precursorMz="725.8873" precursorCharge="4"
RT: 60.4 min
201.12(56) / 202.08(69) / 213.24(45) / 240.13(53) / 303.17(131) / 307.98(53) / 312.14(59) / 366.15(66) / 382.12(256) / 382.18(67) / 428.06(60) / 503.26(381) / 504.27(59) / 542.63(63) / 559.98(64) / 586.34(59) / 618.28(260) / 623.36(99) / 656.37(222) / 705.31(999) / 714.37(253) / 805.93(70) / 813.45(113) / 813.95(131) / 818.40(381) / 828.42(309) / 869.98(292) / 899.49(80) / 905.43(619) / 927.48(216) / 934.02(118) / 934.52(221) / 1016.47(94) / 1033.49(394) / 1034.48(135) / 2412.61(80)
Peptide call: LRSEIDNVKKQISNLQQSISDAEQR with an M+1 precursor (0.90)
Theoretical neutral mass: 2898.5159 Da
Explained intensity: 82%
Species: Homo sapiens
Neutral mass: 2899.520 Da (M+1 peak)
Assignments: y2 at 303.17, y4 at 503.26, y5 at 618.28, y6 at 705.31, y7 at 818.40, y8 at 905.43, y9 at 1033.49, b6 at 714.37, b7 at 828.42, b8 at 927.48, b11(2+) at 656.37, b14(2+) at 813.45, b14(3+) at 542.63, b15(2+) at 869.98, b16(2+) at 934.02, y9-NH3 at 1016.47, a8 at 899.49, int IS at 201.12, int SN at 202.08, b14(2+) iso1 at 813.95, b16(2+) iso1 at 934.52

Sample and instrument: Organism: Homo sapiens. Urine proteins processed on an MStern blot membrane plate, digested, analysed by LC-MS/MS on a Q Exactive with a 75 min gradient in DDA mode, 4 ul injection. Proteins were proteolysed with trypsin. For these spectra the fragmentation method was HCD.